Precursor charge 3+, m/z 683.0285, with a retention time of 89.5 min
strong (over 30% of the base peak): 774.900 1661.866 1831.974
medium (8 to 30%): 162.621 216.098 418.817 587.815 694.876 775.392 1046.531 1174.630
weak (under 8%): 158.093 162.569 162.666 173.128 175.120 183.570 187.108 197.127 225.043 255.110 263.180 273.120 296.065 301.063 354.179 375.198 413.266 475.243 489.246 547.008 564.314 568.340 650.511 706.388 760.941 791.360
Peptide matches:
- NTGIIC(cam)TIGPASRSVEMLK (confidence 0.90)
PTMs: carbamidomethylation on C6
Chemical formula: C86H151N25O28S2
Theoretical neutral mass: 2046.0602 Da
Precursor mass error: +1.7 ppm
Share of listed intensity explained: 68%
Cleavages seen: 7 of 18
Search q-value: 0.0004
Measured neutral mass: 2046.064 Da
Residues whose order the peaks leave open: N1-T2, T7-I8, G9-R13, S14-K19
Identified fragments:
- y(6), 706.388
- y(11), 1174.630
- y(11)(2+), 587.815
- y(13)(2+) +TI, 694.876
- y(14)(2+) +C(cam), 774.900
- y(15) +I, 1661.866
- y(17) +GI, 1831.974
- b(2) +NT, 216.098
- b(3) +G, 273.120
- b(3)-H2O, 255.110
- SV internal, 187.108

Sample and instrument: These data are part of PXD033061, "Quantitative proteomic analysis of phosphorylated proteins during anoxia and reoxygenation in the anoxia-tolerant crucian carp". Source species: Carassius carassius. Conditions of this sample: material: brain; extract: phosphopeptides (TiO2 enrichment). The protease used was trypsin. The spectra were recorded on Q Exactive.